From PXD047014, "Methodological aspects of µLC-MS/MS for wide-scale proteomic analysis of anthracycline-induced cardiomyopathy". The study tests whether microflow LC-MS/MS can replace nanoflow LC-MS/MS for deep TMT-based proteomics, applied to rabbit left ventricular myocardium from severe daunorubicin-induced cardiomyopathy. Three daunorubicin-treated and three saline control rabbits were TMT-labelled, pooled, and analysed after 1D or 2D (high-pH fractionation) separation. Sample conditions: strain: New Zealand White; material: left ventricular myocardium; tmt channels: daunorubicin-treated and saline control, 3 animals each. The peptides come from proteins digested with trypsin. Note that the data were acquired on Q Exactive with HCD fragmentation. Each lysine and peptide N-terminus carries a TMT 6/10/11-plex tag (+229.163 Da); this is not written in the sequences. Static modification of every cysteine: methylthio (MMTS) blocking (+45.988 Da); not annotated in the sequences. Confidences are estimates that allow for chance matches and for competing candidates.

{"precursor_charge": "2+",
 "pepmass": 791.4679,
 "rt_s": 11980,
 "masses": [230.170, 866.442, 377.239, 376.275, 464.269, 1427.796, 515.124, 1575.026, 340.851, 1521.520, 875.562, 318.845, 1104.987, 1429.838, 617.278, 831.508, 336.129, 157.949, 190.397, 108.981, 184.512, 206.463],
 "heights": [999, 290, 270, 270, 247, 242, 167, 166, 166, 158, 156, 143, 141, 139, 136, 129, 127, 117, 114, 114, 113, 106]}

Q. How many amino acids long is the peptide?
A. It contains 10 residues.

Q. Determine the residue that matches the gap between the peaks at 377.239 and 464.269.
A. A gap of 87.030 fits serine (S), residue mass 87.032.

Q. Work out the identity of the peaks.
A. whole tag = 230.170, b6 = 866.442, b1 = 377.239, y1 = 376.275, b2 = 464.269, y5 = 831.508

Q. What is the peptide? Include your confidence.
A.
1. FSISSDLNLK	99%

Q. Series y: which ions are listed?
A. y1 and y5.